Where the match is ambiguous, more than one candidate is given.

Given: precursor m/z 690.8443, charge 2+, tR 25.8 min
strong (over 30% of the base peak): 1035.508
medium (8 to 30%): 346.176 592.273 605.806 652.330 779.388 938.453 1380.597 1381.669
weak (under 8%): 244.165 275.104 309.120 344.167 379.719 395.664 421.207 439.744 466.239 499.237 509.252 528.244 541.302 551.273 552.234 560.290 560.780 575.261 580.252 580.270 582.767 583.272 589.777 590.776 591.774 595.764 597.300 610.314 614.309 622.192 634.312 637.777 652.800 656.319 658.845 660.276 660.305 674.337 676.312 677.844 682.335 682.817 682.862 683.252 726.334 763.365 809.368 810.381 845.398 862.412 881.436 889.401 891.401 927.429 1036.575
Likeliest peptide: VVM[Oxidation]PGTQNVEYK
Posterior probability: 0.90
Modified residues: oxidation on M3; Molecular formula: C60H97N15O20S; Monoisotopic mass: 1379.6755 Da; Matched intensity: 46%; Bonds covered: 5 of 11; Neutral mass: 1379.674 Da; Order taken from the database: T6-Q7, N8-K12
Fragment ions: b3 at 346.176, y3-H2O at 421.207, y9-H2O^2+ at 509.252, y10-H2O^2+ at 582.767, y10-H2O^2+ M+1 at 583.272, y10^2+ at 591.774, internal PGTQNV at 597.300, y5-H2O at 634.312, y5 at 652.330, prec-CH4SO^2+ at 658.845, prec-NH3^2+ at 682.335, y6-NH3 at 763.365, y7 at 881.436, y8 at 938.453, y9 at 1035.508

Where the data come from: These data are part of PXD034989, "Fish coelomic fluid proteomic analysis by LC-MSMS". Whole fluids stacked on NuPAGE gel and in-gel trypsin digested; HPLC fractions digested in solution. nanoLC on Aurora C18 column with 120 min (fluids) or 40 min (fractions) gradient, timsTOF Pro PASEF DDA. Digestion protease: trypsin. Which instrument? timsTOF Pro.